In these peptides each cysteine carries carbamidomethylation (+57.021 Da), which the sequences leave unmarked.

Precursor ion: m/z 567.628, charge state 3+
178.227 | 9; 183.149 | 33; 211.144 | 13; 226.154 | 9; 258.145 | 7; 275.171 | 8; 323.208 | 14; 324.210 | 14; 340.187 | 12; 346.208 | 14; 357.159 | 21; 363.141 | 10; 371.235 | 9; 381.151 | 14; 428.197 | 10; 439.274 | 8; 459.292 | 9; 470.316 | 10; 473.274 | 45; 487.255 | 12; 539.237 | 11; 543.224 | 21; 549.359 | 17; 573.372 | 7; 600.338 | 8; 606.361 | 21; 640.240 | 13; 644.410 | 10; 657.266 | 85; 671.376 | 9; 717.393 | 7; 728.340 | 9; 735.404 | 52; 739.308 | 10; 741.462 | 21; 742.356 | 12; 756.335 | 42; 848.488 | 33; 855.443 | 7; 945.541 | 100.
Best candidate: CPVADNVPIEFLAQK
Confidence: near certain
Next best: n/a
PTMs: only the fixed ones; Formula: C76H121N19O23S; Matched intensity: 77%; Bond coverage: 11 of 14; Precursor neutral mass: 1699.862 Da; Residues whose order the peaks leave open: C1-V3, Q14-K15
Peak annotations: 183.149 internal-PI-CO, 211.144 internal-PI, 258.145 y2-NH3, 275.171 y2, 340.187 internal-PIE, 346.208 y3, 357.159 b3, 428.197 b4, 459.292 y4, 473.274 y8²⁺, 487.255 internal-PIEF, 543.224 b5, 600.338 internal-PIEFL, 606.361 y5, 640.240 b6-NH3, 657.266 b6, 671.376 internal-PIEFLA, 717.393 y6-H2O, 728.340 a7, 735.404 y6, 739.308 b7-NH3, 756.335 b7, 848.488 y7, 945.541 y8

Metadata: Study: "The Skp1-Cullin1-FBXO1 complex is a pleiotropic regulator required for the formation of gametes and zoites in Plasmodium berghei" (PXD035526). The sample derives from Plasmodium berghei anka. The sample: strain: ANKA; extract: anti-HA co-immunoprecipitation.